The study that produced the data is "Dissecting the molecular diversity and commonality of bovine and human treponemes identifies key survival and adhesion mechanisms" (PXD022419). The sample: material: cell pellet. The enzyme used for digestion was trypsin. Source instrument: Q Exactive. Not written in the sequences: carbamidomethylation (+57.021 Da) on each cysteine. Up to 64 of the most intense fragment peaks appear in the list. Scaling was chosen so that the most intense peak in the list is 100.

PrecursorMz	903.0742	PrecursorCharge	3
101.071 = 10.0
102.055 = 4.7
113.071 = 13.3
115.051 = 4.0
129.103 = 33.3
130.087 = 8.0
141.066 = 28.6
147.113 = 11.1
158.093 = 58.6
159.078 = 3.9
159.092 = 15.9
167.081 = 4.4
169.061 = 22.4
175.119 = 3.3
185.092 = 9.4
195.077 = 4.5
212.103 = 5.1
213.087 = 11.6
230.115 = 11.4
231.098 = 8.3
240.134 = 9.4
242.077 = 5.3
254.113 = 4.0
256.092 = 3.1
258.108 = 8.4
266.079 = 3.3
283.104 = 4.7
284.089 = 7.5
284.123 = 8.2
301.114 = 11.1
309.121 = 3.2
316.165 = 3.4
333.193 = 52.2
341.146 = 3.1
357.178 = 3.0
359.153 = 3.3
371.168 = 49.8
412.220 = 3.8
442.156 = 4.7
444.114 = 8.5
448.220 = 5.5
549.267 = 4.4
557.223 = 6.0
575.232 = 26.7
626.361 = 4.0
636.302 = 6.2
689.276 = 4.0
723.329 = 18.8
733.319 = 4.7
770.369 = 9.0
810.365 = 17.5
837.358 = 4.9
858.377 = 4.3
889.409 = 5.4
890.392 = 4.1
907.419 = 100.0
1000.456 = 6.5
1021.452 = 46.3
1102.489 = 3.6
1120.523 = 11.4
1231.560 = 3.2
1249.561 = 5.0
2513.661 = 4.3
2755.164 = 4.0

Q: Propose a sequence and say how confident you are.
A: NADGTETEKPDATQEVNPSSSTDWK (99%)

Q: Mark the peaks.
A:
- y1, 147.113
- y2, 333.193
- y3, 448.220
- y4, 549.267
- y5, 636.302
- y6, 723.329
- y7, 810.365
- y8, 907.419
- y9, 1021.452
- y10, 1120.523
- y11, 1249.561
- b3, 301.114
- b7, 689.276
- y1-H2O, 129.103
- y1-NH3, 130.087
- y2-NH3, 316.165
- y8-H2O, 889.409
- y8-NH3, 890.392
- y11-H2O, 1231.560
- b2-NH3, 169.061
- b3-H2O, 283.104
- b3-NH3, 284.089
- b5-NH3, 442.156
- a2, 158.093
- int(GT-H2O), 141.066
- int(GT), 159.078
- int(PS-H2O), 167.081
- int(PS), 185.092
- int(NP), 212.103
- int(PD), 213.087
- int(TQ), 230.115
- int(TE), 231.098
- int(QE), 258.108
- int(PDA), 284.123
- int(QEV), 357.178
- int(KPDA), 412.220
- int(PSSSTD), 575.232
- immonium Q, 101.071
- immonium E, 102.055
- immonium W, 159.092

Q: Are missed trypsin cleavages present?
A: No.

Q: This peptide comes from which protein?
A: Lipoprotein (HMPREF9195_00249, A0AA87NRG9, Treponema medium), residues 116 to 140.

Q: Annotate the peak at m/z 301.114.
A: m/z 301.114 is b3: the first 3 residues (NAD), charge 1+.